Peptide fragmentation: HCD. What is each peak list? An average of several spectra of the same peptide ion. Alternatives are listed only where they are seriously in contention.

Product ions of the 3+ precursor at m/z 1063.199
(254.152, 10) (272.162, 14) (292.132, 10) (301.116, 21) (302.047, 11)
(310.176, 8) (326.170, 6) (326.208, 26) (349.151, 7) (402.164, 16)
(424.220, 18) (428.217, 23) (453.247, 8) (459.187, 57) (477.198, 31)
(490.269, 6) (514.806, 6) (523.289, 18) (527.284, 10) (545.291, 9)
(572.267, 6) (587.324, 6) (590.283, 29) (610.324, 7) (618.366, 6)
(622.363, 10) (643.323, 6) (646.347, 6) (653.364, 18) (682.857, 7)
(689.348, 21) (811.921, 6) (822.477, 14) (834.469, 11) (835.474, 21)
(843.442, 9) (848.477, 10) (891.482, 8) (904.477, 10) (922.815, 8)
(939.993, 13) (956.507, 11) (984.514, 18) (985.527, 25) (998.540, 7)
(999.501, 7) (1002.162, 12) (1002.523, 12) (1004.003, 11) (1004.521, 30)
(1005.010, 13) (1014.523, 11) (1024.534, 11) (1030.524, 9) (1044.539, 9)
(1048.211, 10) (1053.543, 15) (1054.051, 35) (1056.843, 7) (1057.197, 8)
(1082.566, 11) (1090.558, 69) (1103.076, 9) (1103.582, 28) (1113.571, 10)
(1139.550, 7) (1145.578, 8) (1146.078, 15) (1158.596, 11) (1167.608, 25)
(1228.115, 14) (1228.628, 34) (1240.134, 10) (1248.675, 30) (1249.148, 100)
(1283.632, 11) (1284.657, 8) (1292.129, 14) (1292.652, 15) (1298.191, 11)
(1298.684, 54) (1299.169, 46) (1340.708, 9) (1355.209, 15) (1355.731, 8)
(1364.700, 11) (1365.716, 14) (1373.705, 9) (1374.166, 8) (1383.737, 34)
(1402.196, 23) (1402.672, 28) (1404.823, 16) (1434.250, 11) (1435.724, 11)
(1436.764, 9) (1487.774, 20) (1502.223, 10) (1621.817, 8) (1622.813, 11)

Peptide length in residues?
Peptide length = 30 residues.

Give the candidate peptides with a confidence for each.
[Methylthio]-TSSTGLVYQVVEAGKGEAPKDSDTVVVNYK
Probability: 0.99
Next best: none in contention

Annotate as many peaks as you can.
y20^2 13C (1054.051) | y23^2 (1248.675) | y4 (523.289) | y3 (424.220) | y20^2 (1053.543) | b12-H2O (1292.652) | y12 13C (1365.716) | y7 (822.477) | y15 13C (1622.813) | b25^2 (1283.632) | y9 (1024.534) | y13 (1435.724) | y22-NH3^2 (1158.596) | y12 (1364.700) | y19^2 (1004.003) | b21^2 (1082.566) | y24^2 (1298.191) | y5 (622.363) | y23-NH3^2 (1240.134) | b27-H2O^2 (1373.705) | y21^2 (1103.076) | y20-H2O^2 (1044.539) | precursor-H2O^3 (1057.197) | y15 (1621.817) | y2 (310.176) | b27-NH3^2 (1374.166) | y10 (1139.550) | y12^2 (682.857)

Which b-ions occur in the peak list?
b21 and b25.